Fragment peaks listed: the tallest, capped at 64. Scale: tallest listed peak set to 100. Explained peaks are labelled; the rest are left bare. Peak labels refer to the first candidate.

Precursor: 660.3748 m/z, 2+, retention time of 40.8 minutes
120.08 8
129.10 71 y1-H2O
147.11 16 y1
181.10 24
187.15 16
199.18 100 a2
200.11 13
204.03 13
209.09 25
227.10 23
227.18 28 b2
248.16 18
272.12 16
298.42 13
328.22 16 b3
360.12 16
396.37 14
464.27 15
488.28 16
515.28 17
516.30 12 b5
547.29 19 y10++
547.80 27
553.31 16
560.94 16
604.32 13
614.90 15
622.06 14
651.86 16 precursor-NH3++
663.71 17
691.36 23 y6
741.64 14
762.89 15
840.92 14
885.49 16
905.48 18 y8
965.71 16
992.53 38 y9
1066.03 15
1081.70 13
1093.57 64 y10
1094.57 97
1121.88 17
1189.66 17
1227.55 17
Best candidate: IITSTLEKEASK
Estimated confidence: near certain
Theoretical neutral mass: 1318.7344 Da | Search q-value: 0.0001 | Organism: Mus musculus | Residues the ladder does not order: E7-S11

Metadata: Source organism: Mus musculus. Recorded for this sample: strain: CD-1 IGS. Digestion was done with trypsin. The mass spectrometer was Orbitrap Fusion.